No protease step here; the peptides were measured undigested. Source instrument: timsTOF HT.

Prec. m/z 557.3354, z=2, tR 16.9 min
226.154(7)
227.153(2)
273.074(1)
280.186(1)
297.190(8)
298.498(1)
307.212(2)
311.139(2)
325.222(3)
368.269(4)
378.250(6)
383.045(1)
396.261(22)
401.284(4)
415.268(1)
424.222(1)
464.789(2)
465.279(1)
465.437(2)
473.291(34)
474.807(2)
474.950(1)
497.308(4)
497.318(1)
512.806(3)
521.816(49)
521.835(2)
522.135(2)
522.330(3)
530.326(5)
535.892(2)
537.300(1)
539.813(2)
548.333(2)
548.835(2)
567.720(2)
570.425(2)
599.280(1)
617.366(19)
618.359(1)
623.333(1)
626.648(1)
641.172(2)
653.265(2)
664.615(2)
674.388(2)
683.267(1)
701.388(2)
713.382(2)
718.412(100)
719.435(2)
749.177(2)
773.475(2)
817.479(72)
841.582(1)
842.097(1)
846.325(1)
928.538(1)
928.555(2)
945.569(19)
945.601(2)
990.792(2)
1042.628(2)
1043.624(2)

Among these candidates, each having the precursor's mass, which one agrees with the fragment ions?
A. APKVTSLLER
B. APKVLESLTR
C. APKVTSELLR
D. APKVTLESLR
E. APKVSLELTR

Candidate C. Per candidate, the matched b and y ions number 11 for A, 8 for B, 13 for C, 10 for D and 8 for E.

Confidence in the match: confident
Fragment matches: y6 (718.412) | y7 (817.479) | y9^2 (521.816) | y8^2 (473.291) | b4 (396.261) | y8 (945.569) | y5 (617.366) | b3 (297.190) | internal PK (226.154) | b4-H2O (378.250) | y4 (530.326) | b5 (497.308) | y3 (401.284) | internal PKV (325.222) | y9-H2O^2 (512.806) | y6-NH3 (701.388) | b7 (713.382) | precursor-H2O^2 isotope (548.835) | precursor-H2O^2 (548.333) | y9 (1042.628) | y8-NH3 (928.538)